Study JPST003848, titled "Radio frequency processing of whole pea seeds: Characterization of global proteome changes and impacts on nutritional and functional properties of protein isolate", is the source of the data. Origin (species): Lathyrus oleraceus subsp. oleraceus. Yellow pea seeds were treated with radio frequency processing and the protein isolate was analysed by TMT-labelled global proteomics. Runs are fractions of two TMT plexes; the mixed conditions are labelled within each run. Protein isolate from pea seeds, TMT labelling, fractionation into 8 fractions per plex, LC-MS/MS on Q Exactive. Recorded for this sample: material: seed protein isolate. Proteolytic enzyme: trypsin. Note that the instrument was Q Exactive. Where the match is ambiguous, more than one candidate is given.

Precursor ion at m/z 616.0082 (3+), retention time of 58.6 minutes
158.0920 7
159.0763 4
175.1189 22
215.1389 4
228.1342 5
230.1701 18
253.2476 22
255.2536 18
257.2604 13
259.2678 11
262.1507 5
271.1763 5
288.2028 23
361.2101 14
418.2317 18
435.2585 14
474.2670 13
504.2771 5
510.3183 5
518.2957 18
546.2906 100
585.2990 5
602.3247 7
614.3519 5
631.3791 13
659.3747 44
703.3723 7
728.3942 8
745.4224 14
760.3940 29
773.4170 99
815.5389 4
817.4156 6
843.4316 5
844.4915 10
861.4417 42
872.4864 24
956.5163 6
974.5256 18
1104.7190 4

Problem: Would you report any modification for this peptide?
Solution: Yes. Reportable: a TMT 6/10/11-plex tag on the N-terminus.

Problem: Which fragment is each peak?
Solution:
175.1189	y1
288.2028	y2
474.2670	y4
602.3247	y5
703.3723	y6
760.3940	y7
861.4417	y8
974.5256	y9
361.2101	b1
418.2317	b2
546.2906	b3
659.3747	b4
773.4170	b5
872.4864	b6
158.0920	y1-NH3
271.1763	y2-NH3
585.2990	y5-NH3
843.4316	y8-H2O
956.5163	y9-H2O
518.2957	a3
631.3791	a4
745.4224	a5
844.4915	a6
159.0763	int. TG
215.1389	int. LT
228.1342	int. LN
230.1701	cleaved tag

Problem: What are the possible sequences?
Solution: (tmt)-MGQLNVLTGTQGEIR
Probability: 0.99